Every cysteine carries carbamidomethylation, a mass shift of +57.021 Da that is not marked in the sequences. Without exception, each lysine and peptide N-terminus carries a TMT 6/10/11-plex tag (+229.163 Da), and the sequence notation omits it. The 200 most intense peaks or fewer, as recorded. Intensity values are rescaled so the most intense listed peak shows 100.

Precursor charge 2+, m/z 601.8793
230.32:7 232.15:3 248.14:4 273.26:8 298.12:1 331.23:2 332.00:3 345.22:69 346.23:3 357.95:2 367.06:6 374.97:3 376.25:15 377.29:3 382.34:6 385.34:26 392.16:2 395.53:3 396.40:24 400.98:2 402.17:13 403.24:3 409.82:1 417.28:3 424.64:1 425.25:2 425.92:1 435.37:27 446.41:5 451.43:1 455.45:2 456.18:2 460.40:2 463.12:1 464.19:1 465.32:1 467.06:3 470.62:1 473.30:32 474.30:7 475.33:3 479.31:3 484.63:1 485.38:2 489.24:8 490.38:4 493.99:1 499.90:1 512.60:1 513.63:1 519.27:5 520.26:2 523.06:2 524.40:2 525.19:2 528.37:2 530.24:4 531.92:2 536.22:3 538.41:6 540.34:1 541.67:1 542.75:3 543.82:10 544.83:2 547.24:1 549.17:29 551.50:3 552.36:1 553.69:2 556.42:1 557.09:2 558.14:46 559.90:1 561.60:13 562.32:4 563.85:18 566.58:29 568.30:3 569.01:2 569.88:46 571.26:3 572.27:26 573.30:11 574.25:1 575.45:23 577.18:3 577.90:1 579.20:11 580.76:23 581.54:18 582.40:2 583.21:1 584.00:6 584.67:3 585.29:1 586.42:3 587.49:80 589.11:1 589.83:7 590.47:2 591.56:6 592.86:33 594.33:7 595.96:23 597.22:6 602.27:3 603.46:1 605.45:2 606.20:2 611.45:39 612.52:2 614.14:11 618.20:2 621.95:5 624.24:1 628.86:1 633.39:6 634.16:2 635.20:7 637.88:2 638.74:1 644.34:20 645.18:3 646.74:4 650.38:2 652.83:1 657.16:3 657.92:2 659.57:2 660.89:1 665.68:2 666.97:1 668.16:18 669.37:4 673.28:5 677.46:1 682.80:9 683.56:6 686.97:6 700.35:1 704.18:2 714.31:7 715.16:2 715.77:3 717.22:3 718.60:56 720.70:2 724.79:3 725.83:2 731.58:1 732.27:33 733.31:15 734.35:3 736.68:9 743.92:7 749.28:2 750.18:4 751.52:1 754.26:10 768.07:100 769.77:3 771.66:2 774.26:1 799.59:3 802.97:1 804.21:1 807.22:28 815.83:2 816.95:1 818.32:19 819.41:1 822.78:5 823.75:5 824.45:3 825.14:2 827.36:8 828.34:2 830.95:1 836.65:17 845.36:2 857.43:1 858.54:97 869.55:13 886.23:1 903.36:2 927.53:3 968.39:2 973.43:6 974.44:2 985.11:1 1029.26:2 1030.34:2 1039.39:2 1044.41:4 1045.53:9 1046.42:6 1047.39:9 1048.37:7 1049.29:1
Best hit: DQVAAIK - 80%
Observed mass: 1201.744 Da
Identified fragments: 345.22 = b1; 376.25 = y1; 377.29 = y1 isotope; 456.18 = b2-NH3; 473.30 = b2; 474.30 = b2 isotope; 489.24 = y2; 572.27 = b3; 573.30 = b3 isotope; 592.86 = p-H2O^2+; 714.31 = b5; 715.16 = b5 isotope; 858.54 = y6

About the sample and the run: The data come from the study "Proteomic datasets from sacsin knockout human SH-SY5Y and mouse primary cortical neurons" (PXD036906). Derived from Mus musculus. The sample was digested using trypsin. Fragmentation mode: CID. Fragments were measured at unit resolution, so match them within 0.5 m/z.